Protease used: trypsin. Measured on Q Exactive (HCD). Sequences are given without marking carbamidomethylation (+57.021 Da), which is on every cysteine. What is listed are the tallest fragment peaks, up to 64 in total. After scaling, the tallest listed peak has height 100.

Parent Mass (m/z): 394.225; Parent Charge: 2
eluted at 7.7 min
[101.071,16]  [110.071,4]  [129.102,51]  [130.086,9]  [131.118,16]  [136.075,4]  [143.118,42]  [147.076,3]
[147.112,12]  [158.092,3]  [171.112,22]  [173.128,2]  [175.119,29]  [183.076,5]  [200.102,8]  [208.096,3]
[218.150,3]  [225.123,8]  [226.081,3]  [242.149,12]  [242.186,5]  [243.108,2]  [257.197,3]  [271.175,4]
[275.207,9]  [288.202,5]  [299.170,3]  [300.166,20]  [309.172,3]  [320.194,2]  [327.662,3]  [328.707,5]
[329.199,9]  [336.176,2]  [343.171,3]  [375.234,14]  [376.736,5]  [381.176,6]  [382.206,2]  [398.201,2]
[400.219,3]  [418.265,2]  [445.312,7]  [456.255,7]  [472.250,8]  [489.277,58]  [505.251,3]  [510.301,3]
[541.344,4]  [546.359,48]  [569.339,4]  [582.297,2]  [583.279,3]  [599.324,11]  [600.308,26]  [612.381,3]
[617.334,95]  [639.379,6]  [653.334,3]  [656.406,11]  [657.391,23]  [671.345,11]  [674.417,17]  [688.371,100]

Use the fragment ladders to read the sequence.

Neutral precursor mass: 786.435 Da, from m/z 394.225 at charge 2+.

The y series is read from the C-terminus and starts from water plus a proton (19.018):
y1 175.119: +156.101 = R
y2 288.202: +113.083 = L/I
y3 375.234: +87.032 = S
y4 489.277: +114.043 = N
y5 617.334: +128.057 = Q
y6 688.371: +71.037 = A
What remains between the final y ion and the whole peptide (MH+)? 99.07 = V

b series, read from the N-terminus, beginning at a proton (1.007):
b2 171.112: +170.105 = a gap consistent with A + V, or G + L/I
b3 299.170: +128.058 = Q

Peptide: VAQNSIR | calculated mass: 786.435 Da. These steps cannot tell L from I.

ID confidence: 99%
Peak assignments: y1 175.119, y2 288.202, y3 375.234, y4 489.277, y5 617.334, y5++ 309.172, y6 688.371, b2 171.112, b3 299.170, y1-NH3 158.092, y4-NH3 472.250, y5-H2O 599.324, y5-NH3 600.308, y5-H2O++ 300.166, y6-NH3 671.345, y6-NH3++ 336.176, a2 143.118, a3 271.175, int(AQ) 200.102, int(QN) 243.108, Imm-Q 101.071
Apparently also in the isolation window: IQTGLKK (2+), giving y1 147.112, b2 242.149, y2 275.207, b4 400.219, y4 445.312, y5 546.359, y6 674.417